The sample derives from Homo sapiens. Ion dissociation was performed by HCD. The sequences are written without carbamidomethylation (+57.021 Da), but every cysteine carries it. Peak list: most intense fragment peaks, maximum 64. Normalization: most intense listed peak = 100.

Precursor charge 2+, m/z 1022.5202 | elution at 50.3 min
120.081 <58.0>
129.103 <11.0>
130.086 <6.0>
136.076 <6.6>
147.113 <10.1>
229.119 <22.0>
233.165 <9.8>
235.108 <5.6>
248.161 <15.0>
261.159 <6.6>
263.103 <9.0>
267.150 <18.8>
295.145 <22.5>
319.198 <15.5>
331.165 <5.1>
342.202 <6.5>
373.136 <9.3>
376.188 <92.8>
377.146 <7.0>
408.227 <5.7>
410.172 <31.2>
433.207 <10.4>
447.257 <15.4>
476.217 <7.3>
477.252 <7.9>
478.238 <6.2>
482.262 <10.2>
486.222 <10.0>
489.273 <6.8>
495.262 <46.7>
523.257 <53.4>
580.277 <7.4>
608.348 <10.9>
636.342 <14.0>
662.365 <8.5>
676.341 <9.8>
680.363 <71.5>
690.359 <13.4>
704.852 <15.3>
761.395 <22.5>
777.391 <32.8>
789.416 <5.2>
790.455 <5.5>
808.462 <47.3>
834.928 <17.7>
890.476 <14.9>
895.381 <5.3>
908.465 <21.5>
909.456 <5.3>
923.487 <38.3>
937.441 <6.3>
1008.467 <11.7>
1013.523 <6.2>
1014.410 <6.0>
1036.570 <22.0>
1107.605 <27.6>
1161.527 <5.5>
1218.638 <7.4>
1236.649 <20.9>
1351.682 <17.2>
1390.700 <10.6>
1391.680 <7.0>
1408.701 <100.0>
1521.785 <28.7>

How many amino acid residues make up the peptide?
The peptide is 18 residues long.

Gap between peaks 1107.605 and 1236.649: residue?
The spacing of 129.044 matches glutamate (E), whose residue mass is 129.043.

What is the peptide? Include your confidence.
LDFFIGDEAIDKPTYATK [firm]

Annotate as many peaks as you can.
[(120.081, "Imm-F"), (129.103, "y1-18"), (130.086, "y1-17"), (136.076, "Imm-Y"), (147.113, "y1"), (229.119, "b2"), (233.165, "internal FI-28"), (235.108, "internal YA"), (248.161, "y2"), (261.159, "internal FI"), (263.103, "internal DF"), (267.150, "internal FF-28"), (295.145, "internal FF"), (319.198, "y3"), (373.136, "internal GDEA"), (376.188, "b3"), (408.227, "internal FFI"), (410.172, "internal DFF"), (433.207, "internal FIGD"), (482.262, "y4"), (495.262, "a4"), (523.257, "b4"), (608.348, "a5"), (636.342, "b5"), (676.341, "y12^2+"), (680.363, "y6"), (704.852, "y13^2+"), (761.395, "y14^2+"), (790.455, "y7-18"), (808.462, "y7"), (834.928, "y15^2+"), (908.465, "y16^2+"), (923.487, "y8"), (937.441, "b8"), (1008.467, "b9"), (1013.523, "parent-18^2+"), (1036.570, "y9"), (1107.605, "y10"), (1218.638, "y11-18"), (1236.649, "y11"), (1351.682, "y12"), (1390.700, "y13-18"), (1391.680, "y13-17"), (1408.701, "y13"), (1521.785, "y14")]

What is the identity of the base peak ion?
m/z 1408.701 corresponds to y13, i.e. the last 13 residues (GDEAIDKPTYATK), charge 1+.

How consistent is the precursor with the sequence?
The calculated m/z is 1022.5173, so the error is +2.8 ppm.

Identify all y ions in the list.
y1, y2, y3, y4, y6, y7, y8, y9, y10, y11, y12, y13, y14, y15 and y16.